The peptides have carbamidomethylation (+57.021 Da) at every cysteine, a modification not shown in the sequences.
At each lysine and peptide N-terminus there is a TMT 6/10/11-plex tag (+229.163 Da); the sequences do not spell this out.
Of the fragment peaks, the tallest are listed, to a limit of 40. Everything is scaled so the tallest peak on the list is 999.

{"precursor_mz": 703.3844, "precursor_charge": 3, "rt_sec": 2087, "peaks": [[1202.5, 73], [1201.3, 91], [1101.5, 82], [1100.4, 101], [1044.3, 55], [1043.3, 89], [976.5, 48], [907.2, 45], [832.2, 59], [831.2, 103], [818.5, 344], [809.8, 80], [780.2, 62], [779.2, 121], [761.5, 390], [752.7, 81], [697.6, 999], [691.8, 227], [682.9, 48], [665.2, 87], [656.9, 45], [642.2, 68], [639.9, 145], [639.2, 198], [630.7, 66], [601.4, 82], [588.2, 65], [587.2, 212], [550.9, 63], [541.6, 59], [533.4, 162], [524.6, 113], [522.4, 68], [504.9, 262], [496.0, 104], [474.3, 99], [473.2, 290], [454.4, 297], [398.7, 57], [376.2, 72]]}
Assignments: 376.2 (y1); 473.2 (y2); 474.3 (y2 iso1); 504.9 (b7(2+)); 524.6 (b8-NH3(2+) or b8-H2O(2+)); 533.4 (b8(2+)); 541.6 (y8-H2O(2+)); 587.2 (y3); 588.2 (y3 iso1); 601.4 (y9(2+)); 639.2 (b10(2+)); 642.2 (b4); 665.2 (y10(2+)); 697.6 (precursor-H2O(3+)); 752.7 (b12-NH3(2+) or b12-H2O(2+)); 761.5 (b12(2+)); 779.2 (b5); 780.2 (b5 iso1); 818.5 (b13(2+)); 831.2 (y5); 832.2 (y5 iso1); 1043.3 (y7); 1044.3 (y7 iso1); 1100.4 (y8); 1101.5 (y8 iso1); 1201.3 (y9); 1202.5 (y9 iso1)
Rank 1: VLVTHQTGPDEDNPK
Reliability: secure
Next best: n/a
PTMs: only the fixed ones | Chemical formula: C86[13C]8H152N22[15N]2O30 | Calculated monoisotopic mass: 2107.1315 Da | Matched intensity: 77% | Bond coverage: 9 of 14 | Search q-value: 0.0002 | Protein match: Plexin-A4 (Plxna4, Q80UG2) | Residues: 79-93 | Protein's organism: Mus musculus | Precursor neutral mass: 2107.131 Da

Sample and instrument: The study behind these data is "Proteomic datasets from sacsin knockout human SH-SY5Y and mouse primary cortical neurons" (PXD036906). The sample originates from Mus musculus. The study asks how loss of sacsin, the protein mutated in the inherited cerebellar ataxia ARSACS, causes cellular deficits. Sacsin knockout and wild type human SH-SY5Y cells and mouse primary cortical neurons were profiled by proteome, phosphoproteome, kinome and surfaceome analyses. The single run here is a TMT-multiplexed primary neuron proteome search result that combines both genotypes. Protein digestion was performed with trypsin. Fragmentation technique: CID. MS2 resolution: low (0.5 m/z tolerance).